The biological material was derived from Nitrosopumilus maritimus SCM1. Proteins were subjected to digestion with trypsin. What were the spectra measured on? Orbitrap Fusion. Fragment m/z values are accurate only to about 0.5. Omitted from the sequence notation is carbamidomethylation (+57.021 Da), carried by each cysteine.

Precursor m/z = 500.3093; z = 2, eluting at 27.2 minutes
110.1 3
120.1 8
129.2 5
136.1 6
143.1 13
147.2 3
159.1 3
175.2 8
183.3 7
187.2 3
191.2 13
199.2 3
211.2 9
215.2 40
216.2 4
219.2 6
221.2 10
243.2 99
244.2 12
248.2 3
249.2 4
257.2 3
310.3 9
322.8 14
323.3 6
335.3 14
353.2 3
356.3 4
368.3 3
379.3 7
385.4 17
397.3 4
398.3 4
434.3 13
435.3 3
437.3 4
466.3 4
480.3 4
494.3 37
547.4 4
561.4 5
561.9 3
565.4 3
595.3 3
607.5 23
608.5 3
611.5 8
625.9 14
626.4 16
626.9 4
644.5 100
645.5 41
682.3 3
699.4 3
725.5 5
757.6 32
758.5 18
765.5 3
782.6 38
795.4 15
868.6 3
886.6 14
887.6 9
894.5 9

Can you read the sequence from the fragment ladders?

Since the precursor at m/z 500.3093 has charge 2+, its neutral mass is 998.604 Da.

y series, C-terminal end first, starting from the mass of water plus a proton (19.018):
y1 147.2: +128.2 = K/Q
y2 248.2: +101.0 = T
y3 335.3: +87.1 = S
y4 434.3: +99.0 = V
y5 547.4: +113.1 = L/I
y6 644.5: +97.1 = P
y7 757.6: +113.1 = L/I
y8 886.6: +129.0 = E
MH+ - last y ion: 113.0 = L/I

b fragments, read from the N-terminus, starting with one proton (1.007):
b2 243.2: +242.2 = perhaps E + L/I, or K/Q + N (order unknown)
b3 356.3: +113.1 = L/I

Peptide matched to the spectrum: IEIPIVSTK, computed mass 998.601 Da. The masses do not tell L from I or K from Q, so that choice is not read from the ladders.

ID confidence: 0.99
Peak identities:
- y1+ +K, 147.2
- y2+ +T, 248.2
- y3+ +S, 335.3
- y4+ +V, 434.3
- y5+ +I, 547.4
- y6+ +P, 644.5
- y6++, 322.8
- y7+ +I, 757.6
- y7++, 379.3
- y8+ +E, 886.6
- b2+ +IE, 243.2
- b3+ +I, 356.3
- y1-H2O+, 129.2
- y6-H2O+, 626.4
- y8-H2O+, 868.6
- a2+, 215.2
- y6+ isotope, 645.5
- y7+ isotope, 758.5
- y8+ isotope, 887.6